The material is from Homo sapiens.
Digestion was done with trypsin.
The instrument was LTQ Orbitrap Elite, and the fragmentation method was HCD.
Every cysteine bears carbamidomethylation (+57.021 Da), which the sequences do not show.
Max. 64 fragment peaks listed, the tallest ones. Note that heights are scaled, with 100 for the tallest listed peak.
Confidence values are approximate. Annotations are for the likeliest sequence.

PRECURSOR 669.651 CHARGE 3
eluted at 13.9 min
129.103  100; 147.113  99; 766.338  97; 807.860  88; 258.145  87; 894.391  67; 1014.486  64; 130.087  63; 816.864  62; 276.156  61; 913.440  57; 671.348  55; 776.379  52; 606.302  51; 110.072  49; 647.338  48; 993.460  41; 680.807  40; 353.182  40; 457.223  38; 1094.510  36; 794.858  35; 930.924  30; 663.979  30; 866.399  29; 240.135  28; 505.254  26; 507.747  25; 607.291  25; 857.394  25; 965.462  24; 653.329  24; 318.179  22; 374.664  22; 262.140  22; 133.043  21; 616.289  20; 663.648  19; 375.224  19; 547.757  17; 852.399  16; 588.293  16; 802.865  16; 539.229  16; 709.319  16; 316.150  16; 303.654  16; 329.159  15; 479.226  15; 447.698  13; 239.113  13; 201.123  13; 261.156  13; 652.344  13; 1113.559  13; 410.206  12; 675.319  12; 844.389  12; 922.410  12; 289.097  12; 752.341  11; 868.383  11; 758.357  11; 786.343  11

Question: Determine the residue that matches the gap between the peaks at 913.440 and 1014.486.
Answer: The distance between the peaks is 101.046, which fits the residue mass of threonine (T), 101.048.

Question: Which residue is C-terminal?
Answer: The residue is lysine (K).

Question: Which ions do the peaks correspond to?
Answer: 147.11 (y1 +K); 276.16 (y2 +E); 375.22 (y3 +V); 647.34 (y6 +GNT); 776.38 (y7 +E); 913.44 (y8 +H); 457.22 (y8 2+); 1014.49 (y9 +T); 507.75 (y9 2+); 1113.56 (y10 +V); 505.25 (b4); 606.30 (b5 +T); 303.65 (b5 2+); 766.34 (b6 +C); 894.39 (b7 +Q); 447.70 (b7 2+); 993.46 (b8 +V); 1094.51 (b9 +T); 547.76 (b9 2+); 616.29 (b10 2+ +H); 680.81 (b11 2+ +E); 709.32 (b12 2+ +G); 816.86 (b14 2+ +NT); 866.40 (b15 2+ +V); 930.92 (b16 2+ +E); 129.10 (y1-H2O); 130.09 (y1-NH3); 258.15 (y2-H2O); 588.29 (b5-H2O); 374.66 (b6-H2O 2+); 807.86 (b14-H2O 2+); 857.39 (b15-H2O 2+); 922.41 (b16-NH3 2+); 965.46 (a8); 663.65 (p-H2O 3+); 663.98 (p-NH3 3+); 201.12 (internal VT); 239.11 (internal TH); 289.10 (internal CQ); 110.07 (Imm-H); 133.04 (Imm-C(cam))

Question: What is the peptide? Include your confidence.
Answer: RNSFTCQVTHEGNTVEK - almost certain

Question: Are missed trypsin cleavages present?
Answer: 1: after R1.